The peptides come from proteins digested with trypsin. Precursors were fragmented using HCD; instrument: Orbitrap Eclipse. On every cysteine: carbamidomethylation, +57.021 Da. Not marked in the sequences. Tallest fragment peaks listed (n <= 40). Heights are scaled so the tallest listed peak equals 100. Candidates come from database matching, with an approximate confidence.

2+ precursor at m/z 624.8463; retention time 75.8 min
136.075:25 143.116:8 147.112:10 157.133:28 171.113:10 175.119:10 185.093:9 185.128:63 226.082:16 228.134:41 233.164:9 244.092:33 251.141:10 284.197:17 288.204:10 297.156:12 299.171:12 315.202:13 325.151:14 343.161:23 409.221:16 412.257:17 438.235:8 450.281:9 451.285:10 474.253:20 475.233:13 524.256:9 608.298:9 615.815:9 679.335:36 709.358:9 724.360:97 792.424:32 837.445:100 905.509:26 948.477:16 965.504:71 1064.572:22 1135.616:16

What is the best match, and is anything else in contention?
* IAVQIVTDAYR | 99%

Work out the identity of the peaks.
imm. Y: 136.075
int AV-CO: 143.116
a2: 157.133
int AV: 171.113
y1: 175.119
b2: 185.128
int VQ: 228.134
b3: 284.197
int AVQ: 299.171
y3: 409.221
b4: 412.257
y8-H2O++: 474.253
y6: 724.360
y7: 837.445
y8-NH3: 948.477
y8: 965.504
y9: 1064.572
y10: 1135.616